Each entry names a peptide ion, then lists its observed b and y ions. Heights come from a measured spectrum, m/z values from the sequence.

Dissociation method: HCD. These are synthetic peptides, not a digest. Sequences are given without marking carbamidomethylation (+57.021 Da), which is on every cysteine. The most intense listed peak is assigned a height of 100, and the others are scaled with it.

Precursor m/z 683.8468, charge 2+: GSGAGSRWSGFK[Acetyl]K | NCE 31
{147.113, 60} (y1)
{317.218, 85} (y2)
{521.308, 11} (y4)
{547.791, 19} (y9^2)
{573.274, 19} (b7)
{583.309, 10} (y10^2)
{608.340, 10} (y5)
{610.794, 21} (b12^2)
{611.820, 36} (y11^2)
{655.336, 20} (y12^2)
{794.420, 11} (y6)
{846.385, 11} (b9)
{903.407, 25} (b10)
{1050.475, 100} (b11)
{1094.574, 35} (y9)
{1220.581, 89} (b12)

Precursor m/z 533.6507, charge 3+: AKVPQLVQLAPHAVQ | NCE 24
{147.076, 91} (y1)
{200.139, 31} (b2)
{246.145, 4} (y2)
{262.663, 9} (b5^2)
{276.150, 4} (y5^2)
{299.208, 26} (b3)
{311.669, 12} (y6^2)
{317.182, 2} (y3)
{319.205, 34} (b6^2)
{368.211, 11} (y7^2)
{368.739, 52} (b7^2)
{396.261, 2} (b4)
{432.240, 24} (y8^2)
{432.769, 50} (b8^2)
{454.241, 10} (y4)
{481.775, 9} (y9^2)
{489.311, 34} (b9^2)
{524.319, 25} (b5)
{524.829, 18} (b10^2)
{551.294, 100} (y5)
{602.346, 3} (y11^2)
{622.331, 61} (y6)
{637.403, 88} (b6)
{641.885, 2} (b12^2)
{650.872, 30} (y12^2)
{677.404, 9} (b13^2)
{700.406, 22} (y13^2)
{726.938, 63} (b14^2)
{735.415, 62} (y7)
{736.472, 38} (b7)
{863.473, 47} (y8)
{962.542, 5} (y9)
{977.614, 5} (b9)
{1048.651, 1} (b10)
{1075.626, 1} (y10)

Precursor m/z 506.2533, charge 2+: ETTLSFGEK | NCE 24
{147.113, 4} (y1)
{231.098, 7} (b2)
{276.155, 2} (y2)
{332.145, 2} (b3)
{333.177, 14} (y3)
{340.684, 2} (y6^2)
{391.208, 11} (y7^2)
{441.732, 2} (y8^2)
{480.245, 24} (y4)
{567.277, 100} (y5)
{680.361, 23} (y6)
{781.409, 29} (y7)
{882.457, 2} (y8)

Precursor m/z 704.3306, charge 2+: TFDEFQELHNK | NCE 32
{147.113, 8} (y1)
{249.123, 58} (b2)
{261.156, 50} (y2)
{364.150, 61} (b3)
{398.215, 81} (y3)
{458.238, 4} (y7^2)
{493.193, 20} (b4)
{511.299, 35} (y4)
{522.759, 4} (y8^2)
{580.273, 15} (y9^2)
{640.341, 35} (y5)
{653.807, 12} (y10^2)
{768.400, 31} (y6)
{897.362, 2} (b7)
{915.468, 57} (y7)
{1010.447, 1} (b8)
{1044.511, 33} (y8)
{1147.505, 4} (b9)
{1159.538, 100} (y9)
{1261.548, 1} (b10)
{1306.606, 5} (y10)

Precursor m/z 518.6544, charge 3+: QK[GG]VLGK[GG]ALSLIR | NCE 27
{175.119, 9} (y1)
{288.203, 9} (y2)
{301.205, 3} (y5^2)
{336.724, 1} (y6^2)
{371.204, 16} (b2)
{401.287, 16} (y3)
{441.761, 9} (b6^2)
{457.793, 14} (y7^2)
{470.272, 8} (b3)
{477.280, 10} (b7^2)
{486.303, 20} (y8^2)
{488.319, 100} (y4)
{533.822, 7} (b8^2)
{542.846, 8} (y9^2)
{577.338, 2} (b9^2)
{583.356, 9} (b4)
{592.380, 6} (y10^2)
{601.403, 90} (y5)
{633.880, 1} (b10^2)
{640.378, 20} (b5)
{672.440, 87} (y6)
{713.449, 2} (y11^2)
{882.516, 2} (b6)
{953.553, 2} (b7)
{971.600, 2} (y8)

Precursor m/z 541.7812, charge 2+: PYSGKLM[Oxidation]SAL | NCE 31
{132.102, 14} (y1)
{203.139, 8} (y2)
{261.123, 54} (b2)
{290.171, 3} (y3)
{348.155, 15} (b3)
{397.199, 5} (b7^2)
{405.177, 3} (b4)
{437.206, 7} (y4)
{440.715, 5} (b8^2)
{476.234, 14} (b9^2)
{533.272, 26} (b5)
{550.291, 8} (y5)
{646.356, 6} (b6)
{678.385, 5} (y6)
{735.407, 16} (y7)
{793.391, 6} (b7)
{822.439, 100} (y8)
{880.423, 3} (b8)
{951.460, 5} (b9)
{985.502, 55} (y9)

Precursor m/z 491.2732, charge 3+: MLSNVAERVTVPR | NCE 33
{175.119, 4} (y1)
{245.132, 5} (b2)
{272.172, 4} (y2)
{364.232, 3} (y6^2)
{428.754, 2} (y7^2)
{464.272, 10} (y8^2)
{472.288, 2} (y4)
{513.806, 4} (y9^2)
{570.828, 11} (y10^2)
{614.344, 100} (y11^2)
{670.886, 37} (y12^2)

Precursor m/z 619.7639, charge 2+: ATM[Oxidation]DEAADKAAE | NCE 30
{148.060, 78} (y1)
{173.092, 40} (b2)
{219.098, 55} (y2)
{290.135, 6} (y3)
{320.127, 17} (b3)
{418.230, 28} (y4)
{435.154, 28} (b4)
{460.204, 13} (y9^2)
{475.200, 16} (b9^2)
{510.719, 38} (b10^2)
{533.257, 44} (y5)
{533.721, 56} (y10^2)
{564.197, 28} (b5)
{584.245, 33} (y11^2)
{604.294, 80} (y6)
{635.234, 14} (b6)
{675.331, 100} (y7)
{706.271, 15} (b7)
{804.373, 43} (y8)
{821.298, 6} (b8)
{919.400, 100} (y9)
{949.393, 9} (b9)
{1020.430, 31} (b10)
{1066.436, 32} (y10)
{1091.467, 25} (b11)

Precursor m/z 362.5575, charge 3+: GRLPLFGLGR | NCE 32
{175.119, 14} (y1)
{212.637, 2} (b4^2)
{214.130, 22} (b2)
{232.140, 19} (y2)
{275.161, 2} (y5^2)
{327.214, 87} (b3)
{345.224, 14} (y3)
{402.246, 100} (y4)
{424.267, 6} (b4)
{537.351, 56} (b5)
{549.314, 52} (y5)
{662.398, 3} (y6)
{684.419, 1} (b6)
{741.441, 4} (b7)

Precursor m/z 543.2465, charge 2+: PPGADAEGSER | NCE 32
{175.119, 7} (y1)
{195.113, 2} (b2)
{252.134, 1} (b3)
{323.171, 2} (b4)
{438.198, 6} (b5)
{448.215, 11} (y4)
{494.720, 100} (y10^2)
{577.258, 7} (y5)
{638.278, 2} (b7)
{648.295, 19} (y6)
{763.322, 10} (y7)
{834.359, 9} (y8)
{891.380, 32} (y9)
{911.374, 2} (b10)
{988.433, 37} (y10)

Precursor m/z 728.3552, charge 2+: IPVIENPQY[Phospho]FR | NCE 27
{175.119, 2} (y1)
{211.144, 17} (b2)
{310.213, 30} (b3)
{322.187, 3} (y2)
{395.668, 1} (y5^2)
{423.297, 10} (b4)
{452.689, 1} (y6^2)
{552.339, 13} (b5)
{565.217, 3} (y3)
{573.753, 4} (y8^2)
{623.287, 3} (y9^2)
{666.382, 13} (b6)
{671.813, 100} (y10^2)
{693.276, 2} (y4)
{790.328, 49} (y5)
{904.371, 30} (y6)
{1033.414, 17} (y7)
{1134.523, 1} (b9)
{1146.498, 30} (y8)
{1245.566, 15} (y9)
{1342.619, 4} (y10)

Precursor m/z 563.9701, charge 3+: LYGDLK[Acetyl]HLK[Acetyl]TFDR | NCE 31
{175.119, 10} (y1)
{277.155, 6} (b2)
{437.214, 3} (y3)
{479.759, 18} (y7^2)
{538.262, 9} (y4)
{564.812, 16} (y8^2)
{621.354, 18} (y9^2)
{678.867, 9} (y10^2)
{707.378, 100} (y11^2)
{708.367, 21} (y5)
{788.910, 48} (y12^2)
{821.452, 21} (y6)
{869.452, 2} (b7)
{958.510, 32} (y7)
{1128.616, 7} (y8)

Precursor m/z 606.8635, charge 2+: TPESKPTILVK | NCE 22
{147.113, 40} (y1)
{199.108, 25} (b2)
{246.181, 24} (y2)
{328.150, 27} (b3)
{359.265, 8} (y3)
{415.182, 16} (b4)
{484.277, 17} (b9^2)
{507.813, 62} (y9^2)
{533.811, 44} (b10^2)
{543.277, 46} (b5)
{556.340, 100} (y10^2)
{670.450, 78} (y6)
{798.545, 16} (y7)
{854.462, 13} (b8)
{885.577, 35} (y8)
{967.546, 33} (b9)
{1014.619, 25} (y9)
{1066.614, 38} (b10)

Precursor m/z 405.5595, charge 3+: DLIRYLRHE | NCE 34
{148.060, 8} (y1)
{229.118, 7} (b2)
{285.119, 6} (y2)
{359.188, 1} (y5^2)
{437.238, 15} (y6^2)
{441.220, 7} (y3)
{465.780, 6} (b7^2)
{493.780, 100} (y7^2)
{498.303, 3} (b4)
{534.309, 4} (b8^2)
{550.322, 14} (y8^2)
{554.305, 4} (y4)
{717.368, 5} (y5)